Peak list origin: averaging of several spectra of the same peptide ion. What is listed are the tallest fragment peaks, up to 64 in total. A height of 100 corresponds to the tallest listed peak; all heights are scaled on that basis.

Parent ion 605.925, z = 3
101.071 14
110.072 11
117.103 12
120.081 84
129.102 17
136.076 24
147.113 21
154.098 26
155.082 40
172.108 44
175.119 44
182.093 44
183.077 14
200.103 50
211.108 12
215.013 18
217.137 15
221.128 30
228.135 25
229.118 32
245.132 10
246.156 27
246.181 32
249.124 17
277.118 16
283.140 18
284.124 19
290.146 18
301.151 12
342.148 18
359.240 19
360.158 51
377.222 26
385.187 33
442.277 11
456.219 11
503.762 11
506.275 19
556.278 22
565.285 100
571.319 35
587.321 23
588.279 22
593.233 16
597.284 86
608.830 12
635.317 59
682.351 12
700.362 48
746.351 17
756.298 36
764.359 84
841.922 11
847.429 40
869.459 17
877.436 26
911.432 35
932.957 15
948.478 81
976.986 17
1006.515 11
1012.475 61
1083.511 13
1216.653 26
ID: SHDQYNTTIYGMDDR [0.90]
Explained intensity: 9%; Backbone bonds with an ion: 4 of 14; Source protein: Protein YdeP (ydeP, P77561); Location: 649-663; Protein's organism: Escherichia coli
Fragment ions: 101.071 immonium Q; 110.072 immonium H; 136.076 immonium Y; 175.119 y1; 290.146 y2; 593.233 y5; 756.298 y6

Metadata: The sample was prepared from Escherichia coli. Fragmentation was done with HCD.